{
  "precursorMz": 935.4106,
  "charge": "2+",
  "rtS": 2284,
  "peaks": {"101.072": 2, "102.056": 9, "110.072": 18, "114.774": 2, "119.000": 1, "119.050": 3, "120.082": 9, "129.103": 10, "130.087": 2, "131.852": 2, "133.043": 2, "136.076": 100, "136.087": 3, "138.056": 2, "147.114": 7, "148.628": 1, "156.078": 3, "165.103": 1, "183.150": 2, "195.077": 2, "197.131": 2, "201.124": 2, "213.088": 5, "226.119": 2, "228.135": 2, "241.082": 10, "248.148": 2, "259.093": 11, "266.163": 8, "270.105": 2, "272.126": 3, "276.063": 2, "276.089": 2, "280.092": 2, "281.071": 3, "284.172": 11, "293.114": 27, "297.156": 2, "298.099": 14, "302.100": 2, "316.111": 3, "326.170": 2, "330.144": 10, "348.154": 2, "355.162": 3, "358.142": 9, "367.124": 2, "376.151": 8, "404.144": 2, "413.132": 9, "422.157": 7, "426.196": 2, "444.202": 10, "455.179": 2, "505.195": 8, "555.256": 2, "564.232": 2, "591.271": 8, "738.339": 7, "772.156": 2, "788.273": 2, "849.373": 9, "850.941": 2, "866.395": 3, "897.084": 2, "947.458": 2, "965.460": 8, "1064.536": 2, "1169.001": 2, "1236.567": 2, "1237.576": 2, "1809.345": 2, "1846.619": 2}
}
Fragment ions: 101.072 = imm(Q) | 102.056 = imm(E) | 110.072 = imm(H) | 120.082 = imm(F) | 129.103 = y1-H2O | 130.087 = y1-NH3 | 133.043 = imm(C(cam)) | 136.076 = imm(Y) | 147.114 = y1 | 195.077 = b2-H2O | 213.088 = b2 | 228.135 = VQ internal | 241.082 = EE-H2O internal | 259.093 = EE internal | 266.163 = y2-H2O | 272.126 = GDV internal | 284.172 = y2 | 293.114 = YE internal | 298.099 = C(cam)H internal | 302.100 = EGD internal | 316.111 = EEG internal | 348.154 = a3 | 358.142 = b3-H2O | 376.151 = b3 | 404.144 = YEE-H2O internal | 422.157 = YEE internal | 444.202 = y3 | 505.195 = b4 | 591.271 = y4 | 738.339 = y5 | 788.273 = b7-H2O | 849.373 = y6-NH3 | 866.395 = y6 | 965.460 = y7 | 1064.536 = y8 | 1236.567 = y10 | 1237.576 = y10 iso1
Putative peptide: (pyro)-QTYEEGDVVQFFC(cam)HK
Posterior probability: 0.99
Mods: cyclisation to pyroglutamate on the N-terminus and carbamidomethylation on C13; Molecular formula: C84H116N20O27S; Explained intensity: 81%; Bond coverage: 12 of 14; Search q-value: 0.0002; Measured neutral mass: 1868.807 Da; Residues whose order the peaks leave open: Q1-T2, G6-D7

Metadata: Protein digestion was performed with trypsin. MS instrument: Q Exactive | fragmentation: HCD.